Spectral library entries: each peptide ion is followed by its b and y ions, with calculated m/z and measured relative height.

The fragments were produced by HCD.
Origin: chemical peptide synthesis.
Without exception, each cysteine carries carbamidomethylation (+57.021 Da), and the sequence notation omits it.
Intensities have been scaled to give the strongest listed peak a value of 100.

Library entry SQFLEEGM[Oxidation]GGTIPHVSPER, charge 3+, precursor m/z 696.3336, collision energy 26
175.119: I = 5 y1
216.098: I = 100 b2
362.690: I = 2 y6++
363.166: I = 60 b3
401.214: I = 9 y3
411.217: I = 22 y7++
467.759: I = 5 y8++
476.250: I = 13 b4
488.246: I = 27 y4
518.283: I = 2 y9++
546.793: I = 4 y10++
575.304: I = 16 y11++
587.315: I = 9 y5
605.293: I = 9 b5
648.822: I = 9 y12++
677.333: I = 52 y13++
724.374: I = 4 y6
734.336: I = 5 b6
741.854: I = 52 y14++
806.375: I = 86 y15++
821.426: I = 65 y7
862.917: I = 61 y16++
934.510: I = 4 y8
936.451: I = 83 y17++
938.392: I = 3 b8
1035.558: I = 2 y9
1092.580: I = 2 y10
1149.601: I = 5 y11
1353.658: I = 1 y13

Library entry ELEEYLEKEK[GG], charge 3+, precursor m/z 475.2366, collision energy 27
243.134: I = 17 b2
259.650: I = 4 y3++
324.172: I = 5 y4++
372.177: I = 14 b3
380.714: I = 23 y5++
462.245: I = 24 y6++
501.219: I = 16 b4
517.756: I = 18 b8++
518.293: I = 69 y3
526.767: I = 4 y7++
582.277: I = 25 b9++
591.288: I = 8 y8++
647.336: I = 100 y4
664.282: I = 12 b5
760.420: I = 29 y5
777.367: I = 3 b6
923.483: I = 11 y6
1052.526: I = 1 y7

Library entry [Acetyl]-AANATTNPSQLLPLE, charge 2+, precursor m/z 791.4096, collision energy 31
148.060: I = 2 y1
185.092: I = 4 b2
261.145: I = 13 y2
299.135: I = 18 b3
358.197: I = 100 y3
370.172: I = 27 b4
471.220: I = 14 b5
471.281: I = 5 y4
686.310: I = 3 b7
998.454: I = 2 b10
1111.538: I = 19 b11
1224.622: I = 2 b12

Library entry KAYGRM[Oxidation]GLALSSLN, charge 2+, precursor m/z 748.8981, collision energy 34
133.061: I = 100 y1
200.139: I = 20 b2
246.145: I = 69 y2
333.177: I = 11 y3
363.203: I = 9 b3
390.695: I = 1 b7++
420.209: I = 13 y4
447.237: I = 16 b8++
482.755: I = 67 b9++
533.293: I = 13 y5
539.290: I = 68 y10++
567.800: I = 4 y11++
576.325: I = 29 b5
582.813: I = 44 b11++
604.330: I = 7 y6
626.329: I = 60 b12++
682.871: I = 19 b13++
723.361: I = 4 b6
780.382: I = 5 b7
893.466: I = 16 b8
921.471: I = 1 y9
964.503: I = 27 b9
1077.587: I = 23 b10
1134.594: I = 7 y11
1164.619: I = 8 b11
1251.651: I = 11 b12
1297.657: I = 4 y12
1368.694: I = 4 y13

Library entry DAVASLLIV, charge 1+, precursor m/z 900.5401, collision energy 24
231.170: I = 1 y2
286.140: I = 2 b3
357.177: I = 4 b4
444.209: I = 6 b5
457.338: I = 2 y4
544.370: I = 2 y5
557.293: I = 33 b6
615.408: I = 2 y6
670.377: I = 100 b7
783.461: I = 45 b8

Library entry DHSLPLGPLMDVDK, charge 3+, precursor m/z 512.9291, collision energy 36
147.113: I = 49 y1
253.093: I = 58 b2
262.140: I = 48 y2
275.635: I = 8 b5++
340.125: I = 48 b3
361.208: I = 29 y3
409.210: I = 28 y7++
453.209: I = 95 b4
476.235: I = 35 y4
550.262: I = 31 b5
607.276: I = 77 y5
720.367: I = 100 b7
817.420: I = 28 b8
874.434: I = 21 y8

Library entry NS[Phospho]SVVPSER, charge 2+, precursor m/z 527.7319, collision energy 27
175.119: I = 4 y1
244.627: I = 1 y4++
282.049: I = 7 b2
369.081: I = 2 b3
391.194: I = 3 y3
468.149: I = 10 b4
488.246: I = 100 y4
567.217: I = 4 b5
587.315: I = 49 y5
686.383: I = 16 y6
773.415: I = 12 y7

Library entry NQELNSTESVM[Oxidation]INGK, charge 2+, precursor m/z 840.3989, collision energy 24
147.113: I = 5 y1
204.134: I = 19 y2
243.109: I = 100 b2
318.177: I = 48 y3
372.151: I = 98 b3
431.261: I = 28 y4
485.235: I = 47 b4
578.297: I = 38 y5
598.285: I = 3 y11++
599.278: I = 15 b5
654.827: I = 2 y12++
677.365: I = 12 y6
686.310: I = 16 b6
719.348: I = 3 y13++
764.397: I = 37 y7
783.377: I = 6 y14++
787.358: I = 4 b7
893.440: I = 31 y8
916.401: I = 7 b8
994.487: I = 36 y9
1003.433: I = 2 b9
1081.519: I = 52 y10
1102.501: I = 5 b10
1195.562: I = 99 y11
1249.536: I = 6 b11
1308.646: I = 60 y12
1362.621: I = 6 b12
1437.689: I = 53 y13
1476.663: I = 6 b13

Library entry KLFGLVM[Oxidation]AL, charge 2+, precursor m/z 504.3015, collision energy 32
132.102: I = 43 y1
203.139: I = 46 y2
242.186: I = 6 b2
329.718: I = 6 b6++
350.174: I = 19 y3
389.255: I = 16 b3
403.236: I = 13 b7++
446.276: I = 4 b4
449.243: I = 6 y4
559.360: I = 43 b5
658.429: I = 100 b6
805.464: I = 32 b7
876.501: I = 21 b8

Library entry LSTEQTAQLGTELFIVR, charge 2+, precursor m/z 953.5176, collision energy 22
175.119: I = 18 y1
274.187: I = 22 y2
387.271: I = 23 y3
431.214: I = 6 b4
534.340: I = 19 y4
559.272: I = 12 b5
647.424: I = 13 y5
660.320: I = 10 b6
731.357: I = 15 b7
738.414: I = 6 y13++
776.466: I = 9 y6
802.936: I = 4 y14++
853.460: I = 11 y15++
859.416: I = 21 b8
877.514: I = 12 y7
896.976: I = 3 y16++
934.536: I = 100 y8
972.500: I = 45 b9
1029.521: I = 6 b10
1047.620: I = 38 y9
1130.569: I = 4 b11
1175.678: I = 31 y10
1246.715: I = 22 y11
1259.611: I = 4 b12
1347.763: I = 17 y12
1372.695: I = 5 b13
1475.822: I = 6 y13
1519.764: I = 5 b14
1632.848: I = 4 b15
1731.916: I = 2 b16

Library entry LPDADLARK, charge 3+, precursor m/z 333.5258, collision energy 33
147.113: I = 24 y1
211.144: I = 2 b2
244.171: I = 13 y4++
301.685: I = 3 y5++
303.214: I = 11 y2
337.203: I = 11 y6++
374.251: I = 53 y3
394.717: I = 10 y7++
443.243: I = 7 y8++
487.335: I = 74 y4
512.235: I = 4 b5
602.362: I = 55 y5
673.399: I = 63 y6
788.426: I = 100 y7

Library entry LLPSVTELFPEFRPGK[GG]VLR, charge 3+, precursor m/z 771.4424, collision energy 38
175.119: I = 27 y1
227.175: I = 14 b2
288.203: I = 4 y2
543.830: I = 36 y8++
656.878: I = 46 y10++
730.412: I = 45 y11++
783.484: I = 21 y6
786.954: I = 49 y12++
842.459: I = 6 b15++
851.475: I = 41 y13++
901.999: I = 100 y14++
951.533: I = 44 y15++
995.049: I = 76 y16++
1043.576: I = 63 y17++
1069.604: I = 6 b18++